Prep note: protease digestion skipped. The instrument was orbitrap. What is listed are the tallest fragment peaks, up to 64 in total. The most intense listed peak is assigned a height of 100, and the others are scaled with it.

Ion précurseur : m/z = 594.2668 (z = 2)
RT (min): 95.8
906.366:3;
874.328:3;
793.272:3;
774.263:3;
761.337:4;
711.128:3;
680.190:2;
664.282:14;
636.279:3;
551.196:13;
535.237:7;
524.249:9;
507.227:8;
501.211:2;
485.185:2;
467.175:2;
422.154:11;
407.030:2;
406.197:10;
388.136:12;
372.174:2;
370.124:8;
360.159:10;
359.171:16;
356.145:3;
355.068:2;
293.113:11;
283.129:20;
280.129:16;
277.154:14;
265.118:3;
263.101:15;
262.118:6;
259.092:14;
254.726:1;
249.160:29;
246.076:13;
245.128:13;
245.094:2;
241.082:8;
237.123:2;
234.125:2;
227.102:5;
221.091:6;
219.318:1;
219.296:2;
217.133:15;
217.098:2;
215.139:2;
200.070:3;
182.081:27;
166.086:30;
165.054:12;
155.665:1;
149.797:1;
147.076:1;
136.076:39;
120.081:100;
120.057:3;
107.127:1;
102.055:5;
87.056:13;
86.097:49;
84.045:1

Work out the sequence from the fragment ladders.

The precursor at m/z 594.2668, charge 2+, has a neutral mass of 1186.519 Da.

Starting from water plus a proton (19.018), the y series reads from the C-terminus:
y1 166.086: +147.068 = F
y2 280.129: +114.043 = N
y4 524.249: +244.120 = a mass that would fit F + P, or L/I + M
Difference between MH+ and the last y ion: 663.28 = a stretch that the mass alone does not identify

b series, N-terminal end first, starting from the mass of a proton (1.007):
b2 277.154: +276.147 = a mass that would fit L/I + Y
b3 406.197: +129.043 = E
b4 535.237: +129.040 = E
b5 664.282: +129.045 = E
b6 761.337: +97.055 = P
Remainder from the last b ion to MH+ minus water: 408.18 = a stretch that the mass alone does not identify

Across the two ladders, b 761.337 to the complement of y 280.129: 147.07 = F

So far the sequence reads [276.147 Da]EEEPFNF, with masses in place of the unread parts.

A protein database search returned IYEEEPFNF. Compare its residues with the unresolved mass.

276.147 Da is IY, whose residues add up to 276.147.
Its calculated mass is 1186.518 Da, and the precursor gives 1186.519.

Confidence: secure
Annotated peaks: 120.081 -> imm(F), 86.097 -> imm(L/I), 136.076 -> imm(Y), 166.086 -> y1, 249.160 -> a2, 359.171 -> internal-PFN, 280.129 -> y2, 217.133 -> internal-PF-CO, 263.101 -> y2-NH3, 277.154 -> b2, 259.092 -> internal-EE, 664.282 -> b5, 87.056 -> imm(N), 551.196 -> internal-YEEE, 245.128 -> internal-PF, 388.136 -> internal-EEE, 422.154 -> internal-YEE, 293.113 -> internal-YE, 406.197 -> b3, 524.249 -> y4, 507.227 -> y4-NH3, 370.124 -> internal-EEE-H2O, 241.082 -> internal-EE-H2O, 535.237 -> b4, 262.118 -> y2-H2O, 227.102 -> internal-EP, 102.055 -> imm(E), 761.337 -> b6, 265.118 -> internal-YE-CO, 356.145 -> internal-EEP, 485.185 -> internal-EEEP, 84.045 -> imm(E-H2O)